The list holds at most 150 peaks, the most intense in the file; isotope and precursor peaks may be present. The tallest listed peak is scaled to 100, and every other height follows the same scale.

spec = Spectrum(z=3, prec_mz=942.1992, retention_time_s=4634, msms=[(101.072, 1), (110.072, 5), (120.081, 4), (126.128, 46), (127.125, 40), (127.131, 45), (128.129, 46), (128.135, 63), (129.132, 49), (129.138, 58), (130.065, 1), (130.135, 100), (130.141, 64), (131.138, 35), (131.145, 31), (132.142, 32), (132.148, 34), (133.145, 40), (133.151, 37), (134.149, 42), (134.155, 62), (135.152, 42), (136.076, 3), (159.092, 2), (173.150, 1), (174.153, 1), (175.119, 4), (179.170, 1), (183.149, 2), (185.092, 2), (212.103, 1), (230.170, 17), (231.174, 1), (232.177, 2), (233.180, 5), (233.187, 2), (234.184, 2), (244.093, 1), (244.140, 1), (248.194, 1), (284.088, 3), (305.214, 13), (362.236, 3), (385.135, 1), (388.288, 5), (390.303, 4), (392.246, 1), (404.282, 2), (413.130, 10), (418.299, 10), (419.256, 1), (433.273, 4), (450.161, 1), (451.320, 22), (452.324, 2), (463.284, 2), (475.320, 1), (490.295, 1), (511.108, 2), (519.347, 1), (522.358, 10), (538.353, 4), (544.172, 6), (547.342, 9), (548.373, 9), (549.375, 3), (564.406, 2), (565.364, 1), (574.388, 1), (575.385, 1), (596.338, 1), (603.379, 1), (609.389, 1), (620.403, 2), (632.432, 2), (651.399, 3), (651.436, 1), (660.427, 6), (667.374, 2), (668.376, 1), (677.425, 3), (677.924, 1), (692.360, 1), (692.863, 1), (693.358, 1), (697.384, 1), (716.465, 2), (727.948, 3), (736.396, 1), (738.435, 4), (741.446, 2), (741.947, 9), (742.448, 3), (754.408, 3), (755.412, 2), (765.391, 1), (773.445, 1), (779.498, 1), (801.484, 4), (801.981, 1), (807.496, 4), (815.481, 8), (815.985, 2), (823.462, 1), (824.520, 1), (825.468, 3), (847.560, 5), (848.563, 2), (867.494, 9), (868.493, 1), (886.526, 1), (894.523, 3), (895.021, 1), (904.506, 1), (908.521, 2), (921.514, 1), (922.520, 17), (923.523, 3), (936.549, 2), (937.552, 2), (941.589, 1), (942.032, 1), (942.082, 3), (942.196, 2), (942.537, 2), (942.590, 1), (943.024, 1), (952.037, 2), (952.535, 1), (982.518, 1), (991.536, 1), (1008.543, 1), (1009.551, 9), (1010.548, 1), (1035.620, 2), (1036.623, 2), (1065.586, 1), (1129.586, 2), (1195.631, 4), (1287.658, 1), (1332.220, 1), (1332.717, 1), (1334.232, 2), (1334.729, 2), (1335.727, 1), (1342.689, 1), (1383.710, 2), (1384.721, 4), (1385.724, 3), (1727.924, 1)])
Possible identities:
1. [TMTpro]-LEIFK[TMTpro]NEFWSPSSEAK[TMTpro]	99%
Calculated mass: 2823.5629 Da
Precursor mass error: +4.6 ppm
Explained intensity: 83%
From protein: Rho GTPase-activating protein 25 (Arhgap25, Q8BYW1)
Assigned peaks: 130.135 reporter, 130.141 reporter, 128.135 reporter, 134.155 reporter, 129.138 reporter, 129.132 reporter, 128.129 reporter, 126.128 reporter, 127.131 reporter, 134.149 reporter, 135.152 reporter, 127.125 reporter, 133.145 reporter, 133.151 reporter, 131.138 reporter, 132.148 reporter, 132.142 reporter, 131.145 reporter, 451.320 y1, 922.520 y6, 305.214 cleaved tag, 522.358 y2, 418.299 b1, 1009.551 y7, 741.947 b7(2+), 547.342 b2, 815.481 b8(2+), 660.427 b3, 807.496 b4, 738.435 y4, 120.081 Imm-F, 390.303 a1, 1195.631 y8, 651.399 y3, 742.448 b7(2+)+i, 825.468 y5, 923.523 y6+i, 677.425 b6(2+), 908.521 b9(2+), 952.037 b10(2+), 942.196 p(3+), 942.537 p(3+)+i, 452.324 y1+i, 159.092 Imm-W, 815.985 b8(2+)+i, 185.092 int. SP, 620.403 b5(2+), 632.432 a3, 519.347 a2, 1010.548 y7+i, 779.498 a4, 1342.689 y9, 952.535 b10(2+)+i, 991.536 y7-H2O, 904.506 y6-H2O, 823.462 int. FK[TMTpro]NE, 677.924 b6(2+)+i, 244.093 int. NE

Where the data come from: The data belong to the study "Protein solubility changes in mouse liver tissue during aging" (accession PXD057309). The sample comes from Mus musculus. Conditions of this sample: run type: fraction series; material: liver; fraction: 15. The peptides come from proteins digested with trypsin. Instrument: Orbitrap Exploris 480, HCD.